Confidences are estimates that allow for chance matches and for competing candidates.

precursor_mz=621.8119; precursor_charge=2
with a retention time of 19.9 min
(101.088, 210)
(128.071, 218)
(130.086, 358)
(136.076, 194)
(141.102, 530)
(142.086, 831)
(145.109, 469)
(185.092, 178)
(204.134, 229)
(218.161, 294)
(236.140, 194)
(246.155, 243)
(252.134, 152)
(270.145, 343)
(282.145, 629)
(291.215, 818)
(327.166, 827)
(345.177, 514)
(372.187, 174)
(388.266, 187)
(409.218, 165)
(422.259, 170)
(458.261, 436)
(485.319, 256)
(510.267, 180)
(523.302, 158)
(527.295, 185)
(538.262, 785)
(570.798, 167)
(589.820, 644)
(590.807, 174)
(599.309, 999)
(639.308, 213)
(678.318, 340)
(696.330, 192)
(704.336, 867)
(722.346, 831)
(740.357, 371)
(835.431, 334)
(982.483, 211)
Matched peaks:
y1 +K[+144.1021]: 291.215
y2 +M: 422.259
y3 +T: 523.302
b3-18: 458.261
b4-64: 527.295
parent-64^2+: 589.820
tag ion: 145.109
Suggested sequence: [+144.1021]-ALM[+15.9949]DETMK[+144.1021] (high)
Modified residues: an iTRAQ 4-plex tag on the N-terminus, oxidation on M3 and an iTRAQ 4-plex tag on K8 | Calculated monoisotopic mass: 1241.6239 Da | Share of listed intensity explained: 19% | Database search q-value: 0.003 | Protein match: Apolipoprotein E (APOE, P02649) | Location: 80-87 | Protein's organism: Homo sapiens | Precursor neutral mass: 1241.609 Da | Order not shown by the fragments: A1-E5

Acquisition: Species sampled: Homo sapiens. Peptides were generated by digestion with trypsin. These are HCD spectra acquired on LTQ Orbitrap.